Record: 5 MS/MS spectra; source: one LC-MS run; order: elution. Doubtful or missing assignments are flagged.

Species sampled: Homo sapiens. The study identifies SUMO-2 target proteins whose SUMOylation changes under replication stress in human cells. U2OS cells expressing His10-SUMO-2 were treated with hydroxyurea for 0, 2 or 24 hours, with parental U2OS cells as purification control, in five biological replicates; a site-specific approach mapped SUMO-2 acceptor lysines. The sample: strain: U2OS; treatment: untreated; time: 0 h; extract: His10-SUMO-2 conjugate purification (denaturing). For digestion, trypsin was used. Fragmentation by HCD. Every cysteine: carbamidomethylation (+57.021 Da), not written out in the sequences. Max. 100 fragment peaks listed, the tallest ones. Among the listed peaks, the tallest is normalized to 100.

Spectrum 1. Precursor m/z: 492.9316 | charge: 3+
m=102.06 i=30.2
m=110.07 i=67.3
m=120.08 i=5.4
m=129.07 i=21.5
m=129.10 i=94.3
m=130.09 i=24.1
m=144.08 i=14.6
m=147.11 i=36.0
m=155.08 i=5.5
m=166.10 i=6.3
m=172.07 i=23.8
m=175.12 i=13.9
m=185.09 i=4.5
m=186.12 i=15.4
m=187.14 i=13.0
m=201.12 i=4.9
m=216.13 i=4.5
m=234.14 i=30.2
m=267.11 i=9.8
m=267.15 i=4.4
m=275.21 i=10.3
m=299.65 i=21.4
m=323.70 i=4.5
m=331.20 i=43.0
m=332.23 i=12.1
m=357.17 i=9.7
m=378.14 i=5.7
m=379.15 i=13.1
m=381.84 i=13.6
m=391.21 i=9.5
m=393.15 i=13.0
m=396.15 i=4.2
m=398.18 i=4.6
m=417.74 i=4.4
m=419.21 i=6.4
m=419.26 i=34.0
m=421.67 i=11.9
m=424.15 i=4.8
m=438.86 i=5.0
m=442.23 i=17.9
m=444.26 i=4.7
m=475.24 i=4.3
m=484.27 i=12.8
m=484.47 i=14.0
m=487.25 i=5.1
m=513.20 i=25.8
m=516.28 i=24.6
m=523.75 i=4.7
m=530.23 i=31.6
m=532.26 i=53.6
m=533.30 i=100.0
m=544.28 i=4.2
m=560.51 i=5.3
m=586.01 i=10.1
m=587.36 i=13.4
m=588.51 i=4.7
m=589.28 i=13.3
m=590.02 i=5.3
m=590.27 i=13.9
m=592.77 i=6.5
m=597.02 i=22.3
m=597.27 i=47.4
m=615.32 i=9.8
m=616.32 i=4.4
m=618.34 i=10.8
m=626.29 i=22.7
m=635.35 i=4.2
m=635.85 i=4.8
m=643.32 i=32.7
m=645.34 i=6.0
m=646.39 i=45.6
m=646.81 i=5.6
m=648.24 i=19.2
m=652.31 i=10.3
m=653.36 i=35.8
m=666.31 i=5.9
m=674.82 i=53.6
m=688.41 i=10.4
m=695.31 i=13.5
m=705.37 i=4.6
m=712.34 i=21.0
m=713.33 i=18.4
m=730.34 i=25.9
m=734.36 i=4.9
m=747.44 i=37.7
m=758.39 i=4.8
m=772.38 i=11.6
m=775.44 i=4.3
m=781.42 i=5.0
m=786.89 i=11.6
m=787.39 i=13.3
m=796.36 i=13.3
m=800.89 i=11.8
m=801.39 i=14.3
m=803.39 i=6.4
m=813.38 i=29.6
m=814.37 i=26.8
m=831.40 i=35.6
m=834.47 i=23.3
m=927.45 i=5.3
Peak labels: 147.11 (y1), 275.21 (y2), 332.23 (y3), 419.26 (y4), 533.30 (y5), 267.15 (y5++), 646.39 (y6), 323.70 (y6++), 747.44 (y7), 834.47 (y8), 417.74 (y8++), 653.36 (y12++), 172.07 (b1), 530.23 (b4), 643.32 (b5), 730.34 (b6), 831.40 (b7), 129.10 (y1-H2O), 130.09 (y1-NH3), 516.28 (y5-NH3), 513.20 (b4-NH3), 626.29 (b5-NH3), 712.34 (b6-H2O), 713.33 (b6-NH3), 357.17 (b6-NH3++), 813.38 (b7-H2O), 814.37 (b7-NH3), 927.45 (b8-NH3), 144.08 (a1), 615.32 (a5), 803.39 (a7), 487.25 (parent-NH3+++), 186.12 (internal-GK), 201.12 (internal-IS)
Candidates, best first:
* (carb)-QSRDISTLNSGKK (confidence 0.99)
Error: +2.5 ppm | Intensity explained: 49% | Backbone bonds with an ion: 10 of 12 | Protein's organism: Homo sapiens | Stretches of unproven order: S2-D4

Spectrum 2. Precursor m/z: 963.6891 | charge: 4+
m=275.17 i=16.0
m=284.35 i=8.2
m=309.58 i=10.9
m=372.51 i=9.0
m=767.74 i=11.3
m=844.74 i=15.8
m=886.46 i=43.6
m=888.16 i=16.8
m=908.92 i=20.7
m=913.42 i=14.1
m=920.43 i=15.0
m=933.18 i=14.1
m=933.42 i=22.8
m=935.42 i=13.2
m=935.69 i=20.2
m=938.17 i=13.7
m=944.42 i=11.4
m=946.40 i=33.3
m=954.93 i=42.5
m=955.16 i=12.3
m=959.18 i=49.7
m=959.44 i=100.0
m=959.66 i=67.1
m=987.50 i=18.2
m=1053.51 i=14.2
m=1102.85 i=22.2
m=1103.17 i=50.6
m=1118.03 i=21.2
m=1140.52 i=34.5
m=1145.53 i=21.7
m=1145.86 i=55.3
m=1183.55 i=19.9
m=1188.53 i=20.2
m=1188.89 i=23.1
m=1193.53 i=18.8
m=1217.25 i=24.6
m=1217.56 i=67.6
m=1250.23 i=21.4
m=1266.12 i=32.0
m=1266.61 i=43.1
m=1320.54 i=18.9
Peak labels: 275.17 (y2), 886.46 (y7), 987.50 (y8), 1217.56 (y20++), 1266.12 (y21++), 1102.85 (y28+++), 1145.53 (y29+++), 1320.54 (b12), 959.18 (parent-NH3++++), 959.44 (parent-NH3++++ M+1), 1145.86 (y29+++ M+1)
Candidates, best first:
* NSSQQDNSSRESPSLEDEETKKEEETPKQEEQK with an M+1 precursor (confidence 0.60)

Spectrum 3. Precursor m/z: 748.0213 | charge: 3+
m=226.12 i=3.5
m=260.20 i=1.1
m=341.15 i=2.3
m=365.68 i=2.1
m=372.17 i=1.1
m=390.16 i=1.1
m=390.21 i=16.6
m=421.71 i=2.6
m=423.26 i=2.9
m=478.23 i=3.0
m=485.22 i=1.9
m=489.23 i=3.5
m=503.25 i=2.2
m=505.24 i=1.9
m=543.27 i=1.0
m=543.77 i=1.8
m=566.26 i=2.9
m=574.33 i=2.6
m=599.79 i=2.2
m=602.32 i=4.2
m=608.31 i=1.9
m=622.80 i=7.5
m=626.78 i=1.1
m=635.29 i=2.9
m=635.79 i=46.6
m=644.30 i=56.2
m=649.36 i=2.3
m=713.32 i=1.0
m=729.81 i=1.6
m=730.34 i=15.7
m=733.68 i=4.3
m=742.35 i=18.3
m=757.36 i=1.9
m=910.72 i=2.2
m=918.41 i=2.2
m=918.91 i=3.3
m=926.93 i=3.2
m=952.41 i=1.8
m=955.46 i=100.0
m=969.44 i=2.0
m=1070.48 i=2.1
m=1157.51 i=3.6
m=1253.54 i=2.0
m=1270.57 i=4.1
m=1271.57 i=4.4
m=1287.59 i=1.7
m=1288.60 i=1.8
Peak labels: 390.21 (y4), 505.24 (y5), 730.34 (y7), 365.68 (y7++), 955.46 (y9), 478.23 (y9++), 1070.48 (y10), 1157.51 (y11), 372.17 (b5++), 421.71 (b6++), 543.27 (b9++), 1287.59 (b11), 644.30 (b11++), 926.93 (b16++), 713.32 (y7-NH3), 969.44 (b8-NH3), 485.22 (b8-NH3++), 1270.57 (b11-NH3), 635.29 (b11-H2O++), 635.79 (b11-NH3++), 918.41 (b16-NH3++), 742.35 (parent-NH3+++), 226.12 (internal-PQ), 341.15 (internal-DPQ), 566.26 (internal-PQPQD), 918.91 (b16-NH3++ M+1), 1271.57 (b11-NH3 M+1), 1288.60 (b11 M+1)
Candidates, best first:
* (carb)-RREEEVSGVSDPQPQDAGSR (confidence 0.90)
Error: +2.3 ppm | Intensity explained: 86% | Backbone bonds with an ion: 8 of 19 | Protein's organism: Homo sapiens | Stretches of unproven order: R1-E5, S7-V9, P12-Q13, P14-Q15, A17-R20

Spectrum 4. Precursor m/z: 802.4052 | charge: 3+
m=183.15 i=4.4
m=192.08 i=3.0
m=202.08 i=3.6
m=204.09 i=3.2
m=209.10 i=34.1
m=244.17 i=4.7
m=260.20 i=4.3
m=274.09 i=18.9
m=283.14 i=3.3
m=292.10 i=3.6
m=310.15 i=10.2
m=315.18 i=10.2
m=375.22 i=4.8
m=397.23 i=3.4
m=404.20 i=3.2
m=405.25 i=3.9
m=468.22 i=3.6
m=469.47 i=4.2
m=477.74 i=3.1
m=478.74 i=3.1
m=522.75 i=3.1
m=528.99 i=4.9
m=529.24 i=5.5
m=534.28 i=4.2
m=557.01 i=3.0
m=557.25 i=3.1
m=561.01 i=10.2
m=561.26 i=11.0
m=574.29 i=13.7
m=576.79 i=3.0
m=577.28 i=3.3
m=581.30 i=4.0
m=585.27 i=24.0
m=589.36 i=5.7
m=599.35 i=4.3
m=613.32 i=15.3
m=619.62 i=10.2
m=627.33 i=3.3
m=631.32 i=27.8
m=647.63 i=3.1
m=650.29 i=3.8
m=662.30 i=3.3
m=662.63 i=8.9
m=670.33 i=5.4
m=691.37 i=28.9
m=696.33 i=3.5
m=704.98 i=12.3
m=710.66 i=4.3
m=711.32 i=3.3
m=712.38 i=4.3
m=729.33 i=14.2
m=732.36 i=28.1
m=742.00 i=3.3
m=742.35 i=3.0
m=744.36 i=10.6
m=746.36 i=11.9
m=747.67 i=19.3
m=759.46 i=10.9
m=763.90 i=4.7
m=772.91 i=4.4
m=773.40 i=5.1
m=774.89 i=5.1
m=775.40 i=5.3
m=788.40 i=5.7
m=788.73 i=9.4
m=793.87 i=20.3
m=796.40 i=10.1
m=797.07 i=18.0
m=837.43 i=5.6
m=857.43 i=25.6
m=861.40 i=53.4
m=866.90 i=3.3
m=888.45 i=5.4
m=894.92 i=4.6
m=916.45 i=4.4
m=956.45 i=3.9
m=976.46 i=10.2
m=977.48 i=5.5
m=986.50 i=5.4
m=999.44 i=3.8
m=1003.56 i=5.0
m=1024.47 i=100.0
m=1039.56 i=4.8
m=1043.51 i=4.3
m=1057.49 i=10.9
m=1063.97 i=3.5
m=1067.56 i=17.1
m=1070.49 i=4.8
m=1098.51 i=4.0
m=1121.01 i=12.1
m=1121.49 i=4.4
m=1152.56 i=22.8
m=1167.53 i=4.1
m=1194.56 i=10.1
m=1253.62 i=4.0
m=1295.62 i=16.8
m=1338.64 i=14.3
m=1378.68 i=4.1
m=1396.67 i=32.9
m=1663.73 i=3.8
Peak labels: 574.29 (y6), 631.32 (y7), 732.36 (y8), 861.40 (y9), 1024.47 (y10), 1152.56 (y11), 576.79 (y11++), 1338.64 (y12), 774.89 (y14++), 585.27 (b5), 729.33 (b7), 857.43 (b8), 477.74 (b9++), 1067.56 (b10), 534.28 (b10++), 1253.62 (b11), 627.33 (b11++), 691.37 (b12++), 772.91 (b13++), 837.43 (b14++), 916.45 (b16++), 711.32 (b7-H2O), 763.90 (b13-H2O++), 1039.56 (a10), 796.40 (parent-H2O+++), 315.18 (internal-WK), 397.23 (internal-PIW), 775.40 (y14++ M+1)
Candidates, best first:
* (carb)-GNRVDGSKPIWKYETGPGGTSR (confidence 0.99)
Error: +2.2 ppm | Intensity explained: 46% | Backbone bonds with an ion: 11 of 21 | Protein's organism: Homo sapiens | Stretches of unproven order: G1-D5, G6-S7, P17-R22

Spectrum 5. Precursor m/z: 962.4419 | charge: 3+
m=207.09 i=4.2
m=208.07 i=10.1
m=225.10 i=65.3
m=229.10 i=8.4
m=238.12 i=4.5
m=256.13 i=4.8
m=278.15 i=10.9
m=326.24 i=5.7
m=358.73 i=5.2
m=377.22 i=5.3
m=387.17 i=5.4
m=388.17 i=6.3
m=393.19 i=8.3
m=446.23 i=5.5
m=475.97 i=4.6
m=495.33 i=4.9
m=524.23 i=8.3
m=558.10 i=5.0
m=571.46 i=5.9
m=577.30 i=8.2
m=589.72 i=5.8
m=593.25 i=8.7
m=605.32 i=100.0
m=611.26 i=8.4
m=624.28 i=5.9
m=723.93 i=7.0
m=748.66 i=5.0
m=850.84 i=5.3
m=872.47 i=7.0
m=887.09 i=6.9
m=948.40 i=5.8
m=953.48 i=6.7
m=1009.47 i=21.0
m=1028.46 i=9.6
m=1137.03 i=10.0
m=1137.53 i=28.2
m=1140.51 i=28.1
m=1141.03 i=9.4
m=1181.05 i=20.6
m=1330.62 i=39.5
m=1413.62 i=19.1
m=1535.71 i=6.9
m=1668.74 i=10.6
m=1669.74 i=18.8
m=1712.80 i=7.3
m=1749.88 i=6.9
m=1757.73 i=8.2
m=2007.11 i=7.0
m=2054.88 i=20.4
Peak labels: 278.15 (y2), 377.22 (y3), 605.32 (y5), 225.10 (b2), 393.19 (b4), 524.23 (b5), 611.26 (b6), 207.09 (b2-H2O), 593.25 (b6-H2O), 238.12 (internal-PGT-H2O), 256.13 (internal-PGT), 387.17 (internal-PAMS)
Candidates, best first:
* SHPAMSPGTPGPTMGRSQGSPM(ox)DPMVMK (confidence 0.50)
* SHPAMSPGTPGPTM(ox)GRSQGSPMDPMVMK (confidence 0.35)
The fragments leave the site open.
Protein's organism: Homo sapiens